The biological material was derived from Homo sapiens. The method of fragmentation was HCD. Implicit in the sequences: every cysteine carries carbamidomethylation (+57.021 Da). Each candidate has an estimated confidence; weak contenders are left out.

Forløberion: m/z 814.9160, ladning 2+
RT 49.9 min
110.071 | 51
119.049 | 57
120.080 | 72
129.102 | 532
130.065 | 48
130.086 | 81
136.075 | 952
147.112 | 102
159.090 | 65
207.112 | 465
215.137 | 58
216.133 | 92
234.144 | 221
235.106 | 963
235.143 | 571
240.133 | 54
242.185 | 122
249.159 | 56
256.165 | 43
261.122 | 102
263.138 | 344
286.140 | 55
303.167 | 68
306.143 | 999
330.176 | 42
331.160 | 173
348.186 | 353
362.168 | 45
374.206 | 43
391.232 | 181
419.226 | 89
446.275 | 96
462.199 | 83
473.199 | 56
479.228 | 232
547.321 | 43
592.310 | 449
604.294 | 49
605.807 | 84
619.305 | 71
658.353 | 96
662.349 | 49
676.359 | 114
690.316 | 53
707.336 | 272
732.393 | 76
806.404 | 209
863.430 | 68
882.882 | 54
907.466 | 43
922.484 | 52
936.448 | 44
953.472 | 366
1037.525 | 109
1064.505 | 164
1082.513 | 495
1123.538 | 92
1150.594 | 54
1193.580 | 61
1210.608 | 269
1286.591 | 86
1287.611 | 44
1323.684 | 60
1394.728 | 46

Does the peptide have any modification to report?
No, nothing to report.

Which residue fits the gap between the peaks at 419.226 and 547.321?
The residue mass of lysine (K) is 128.095, which matches the gap of 128.095.

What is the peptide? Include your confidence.
YAALKEFVDLMNSK
Chance of being right: 99%
Alternative assignments: none

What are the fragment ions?
y1 (147.112) | y2 (234.144) | y3 (348.186) | y4 (479.228) | y5 (592.310) | y6 (707.336) | y7 (806.404) | y8 (953.472) | y9 (1082.513) | y10 (1210.608) | y10 2+ (605.807) | y11 (1323.684) | y11 2+ (662.349) | y12 (1394.728) | b2 (235.106) | b3 (306.143) | b4 (419.226) | b5 (547.321) | b6 (676.359) | b9 (1037.525) | y1-H2O (129.102) | y1-NH3 (130.086) | y2-H2O (216.133) | y3-H2O (330.176) | y3-NH3 (331.160) | y4-NH3 (462.199) | y6-NH3 (690.316) | y8-NH3 (936.448) | y9-H2O (1064.505) | y10-NH3 (1193.580) | b6-H2O (658.353) | a2 (207.112) | a4 (391.232) | internal LK (242.185) | internal AAL (256.165) | internal FVD (362.168) | immonium F (120.080) | immonium Y (136.075)

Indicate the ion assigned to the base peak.
The peak at m/z 306.143 comes from b3, that is, the first 3 residues (YAA), charge 1+.